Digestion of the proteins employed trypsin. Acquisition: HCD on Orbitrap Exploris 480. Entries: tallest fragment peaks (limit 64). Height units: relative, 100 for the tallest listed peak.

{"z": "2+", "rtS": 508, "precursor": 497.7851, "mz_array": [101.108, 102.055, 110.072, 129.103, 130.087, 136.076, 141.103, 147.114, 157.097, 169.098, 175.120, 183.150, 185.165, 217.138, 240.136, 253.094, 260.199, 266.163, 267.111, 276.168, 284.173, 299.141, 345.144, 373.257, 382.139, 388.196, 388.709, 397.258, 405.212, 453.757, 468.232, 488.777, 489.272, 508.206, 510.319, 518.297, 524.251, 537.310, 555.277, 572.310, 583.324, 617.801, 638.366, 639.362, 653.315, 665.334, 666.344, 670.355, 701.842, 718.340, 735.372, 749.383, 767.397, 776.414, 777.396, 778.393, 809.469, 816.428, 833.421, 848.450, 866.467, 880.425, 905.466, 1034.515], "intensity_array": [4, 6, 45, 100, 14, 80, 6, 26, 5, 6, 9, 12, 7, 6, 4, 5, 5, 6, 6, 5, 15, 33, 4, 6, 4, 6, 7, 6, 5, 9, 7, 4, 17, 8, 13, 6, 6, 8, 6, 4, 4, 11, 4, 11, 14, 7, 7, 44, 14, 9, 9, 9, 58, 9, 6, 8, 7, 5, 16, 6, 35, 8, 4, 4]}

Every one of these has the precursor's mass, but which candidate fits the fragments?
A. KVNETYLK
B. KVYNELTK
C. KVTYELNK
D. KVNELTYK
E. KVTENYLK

E; KVTENYLK. The matched b and y ions number 7 for A, 4 for B, 5 for C, 4 for D and 9 for E.

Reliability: 0.99
Identified fragments: 101.108 (a1); 102.055 (immonium E); 129.103 (y1-H2O); 130.087 (y1-NH3); 136.076 (immonium Y); 147.114 (y1); 260.199 (y2); 345.144 (int TEN); 488.777 (parent-H2O^2); 489.272 (parent-NH3^2); 508.206 (int TENY); 537.310 (y4); 555.277 (b5-NH3); 572.310 (b5); 666.344 (y5); 718.340 (b6-NH3); 735.372 (b6); 749.383 (y6-H2O); 767.397 (y6); 848.450 (b7); 866.467 (y7)
Apparently also in the isolation window: VLKDHEPEHPAAEEEHEHVVR, charge 5, m/z 498.25; its peaks: 175.120 (y1); 373.257 (y3); 510.319 (y4); 639.362 (y5); 905.466 (y7)